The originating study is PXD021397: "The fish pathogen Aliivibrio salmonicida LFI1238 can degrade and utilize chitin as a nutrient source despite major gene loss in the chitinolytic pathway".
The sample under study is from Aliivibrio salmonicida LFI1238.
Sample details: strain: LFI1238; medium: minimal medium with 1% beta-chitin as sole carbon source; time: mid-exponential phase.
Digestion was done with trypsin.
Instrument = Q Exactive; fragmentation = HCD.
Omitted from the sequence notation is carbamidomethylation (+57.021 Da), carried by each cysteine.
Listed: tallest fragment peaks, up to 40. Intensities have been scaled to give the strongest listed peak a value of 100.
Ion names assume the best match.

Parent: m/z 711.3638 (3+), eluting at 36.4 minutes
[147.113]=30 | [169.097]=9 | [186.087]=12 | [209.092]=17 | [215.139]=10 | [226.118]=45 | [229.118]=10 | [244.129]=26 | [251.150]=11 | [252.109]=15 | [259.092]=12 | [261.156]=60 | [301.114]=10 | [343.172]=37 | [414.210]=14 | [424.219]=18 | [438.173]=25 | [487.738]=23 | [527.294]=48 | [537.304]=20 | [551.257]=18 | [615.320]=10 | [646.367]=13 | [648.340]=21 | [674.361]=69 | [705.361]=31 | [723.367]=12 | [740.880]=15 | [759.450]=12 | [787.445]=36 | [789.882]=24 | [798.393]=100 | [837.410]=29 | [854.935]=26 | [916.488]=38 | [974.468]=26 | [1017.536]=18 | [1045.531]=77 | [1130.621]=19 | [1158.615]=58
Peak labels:
- 798.393: b14^2
- 1045.531: b9
- 674.361: b6
- 261.156: y2
- 1158.615: b10
- 527.294: b5
- 916.488: b8
- 343.172: b3
- 787.445: b7
- 705.361: b12^2
- 147.113: y1
- 837.410: y7
- 974.468: y8
- 244.129: y2-NH3
- 854.935: b15^2
- 438.173: internal HNAD
- 789.882: b14-NH3^2
- 487.738: y8^2
- 648.340: b11^2
- 537.304: y4
- 1130.621: a10
- 1017.536: a9
- 424.219: y3
- 740.880: b13^2
- 252.109: internal HN
- 414.210: b4
- 646.367: a6
- 723.367: y6
- 759.450: a7
- 259.092: internal EE
- 186.087: internal NA
- 251.150: internal LH
- 229.118: internal DL
- 301.114: internal NAD
Likeliest peptide: RADAIFIEELHNADLYNK [very strong, 99%]
Chemical formula: C95H146N26O30; Monoisotopic mass: 2131.0698 Da; Explained intensity: 90%; Precursor neutral mass: 2131.070 Da; Order not shown by the fragments: R1-D3